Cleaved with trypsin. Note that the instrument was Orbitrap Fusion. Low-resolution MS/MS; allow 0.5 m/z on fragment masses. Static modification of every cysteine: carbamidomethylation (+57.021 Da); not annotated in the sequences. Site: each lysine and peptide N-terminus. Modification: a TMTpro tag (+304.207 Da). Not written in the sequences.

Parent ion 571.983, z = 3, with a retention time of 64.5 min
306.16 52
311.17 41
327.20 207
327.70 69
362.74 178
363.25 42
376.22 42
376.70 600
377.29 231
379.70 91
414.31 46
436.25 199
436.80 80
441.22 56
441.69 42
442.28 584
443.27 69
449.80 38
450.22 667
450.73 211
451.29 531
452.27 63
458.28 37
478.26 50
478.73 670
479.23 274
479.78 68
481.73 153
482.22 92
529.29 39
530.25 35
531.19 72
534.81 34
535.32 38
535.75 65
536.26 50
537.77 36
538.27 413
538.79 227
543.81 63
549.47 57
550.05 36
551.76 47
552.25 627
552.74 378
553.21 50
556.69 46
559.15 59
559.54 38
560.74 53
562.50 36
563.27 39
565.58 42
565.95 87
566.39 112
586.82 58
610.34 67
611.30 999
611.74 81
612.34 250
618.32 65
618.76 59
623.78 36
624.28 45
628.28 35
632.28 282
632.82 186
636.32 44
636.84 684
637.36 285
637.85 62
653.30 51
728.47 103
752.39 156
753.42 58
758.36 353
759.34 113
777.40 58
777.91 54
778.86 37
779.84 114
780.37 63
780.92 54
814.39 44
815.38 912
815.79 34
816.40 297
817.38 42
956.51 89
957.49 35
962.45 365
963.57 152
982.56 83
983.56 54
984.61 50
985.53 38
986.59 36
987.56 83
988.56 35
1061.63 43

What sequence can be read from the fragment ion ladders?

Precursor (3+) at m/z 571.983: neutral mass 1712.927 Da.

Here is the y series, read from the C-terminus and starting from water plus a proton (19.018):
y1 451.29: +432.27 = K(+304.21)
y2 611.30: +160.01 = C(+57.02)
y3 758.36: +147.06 = F
y4 815.38: +57.02 = G
y5 962.45: +147.07 = F
y6 1061.63: +99.18 = V
MH+ - last y ion: 652.30 = a gap of unknown composition

b series | from N-terminus | start H+ (1.007):
b1 442.28: +441.27 = H with the terminal +304.21
b3 653.30: +211.02 = a mass that would fit N + P
b4 752.39: +99.09 = V
b6 956.51: +204.12 = a mass that would fit F + G, or G + M(+15.99)
How far from the last b ion to MH+ minus water? 739.41 = a gap of unknown composition

These steps get as far as H[211.02 Da]VFGFCK, leaving the gaps open.

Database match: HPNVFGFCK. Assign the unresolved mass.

Gap 211.02 -> PN (211.096)
Total: 1712.932 Da calculated, 1712.927 Da from the precursor.

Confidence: confident
Peaks accounted for: 327.20 = b3^2+; 376.70 = b4^2+; 379.70 = y3^2+; 442.28 = b1; 443.27 = b1 M+1; 450.22 = b5^2+; 451.29 = y1; 452.27 = y1 M+1; 478.73 = b6^2+; 481.73 = y5^2+; 552.25 = b7^2+; 565.95 = precursor-18^3+; 611.30 = y2; 632.28 = b8^2+; 636.32 = b3-17; 636.84 = y8^2+; 653.30 = b3; 752.39 = b4; 753.42 = b4 M+1; 758.36 = y3; 759.34 = y3 M+1; 815.38 = y4; 956.51 = b6; 957.49 = b6 M+1; 962.45 = y5; 963.57 = y5 M+1; 1061.63 = y6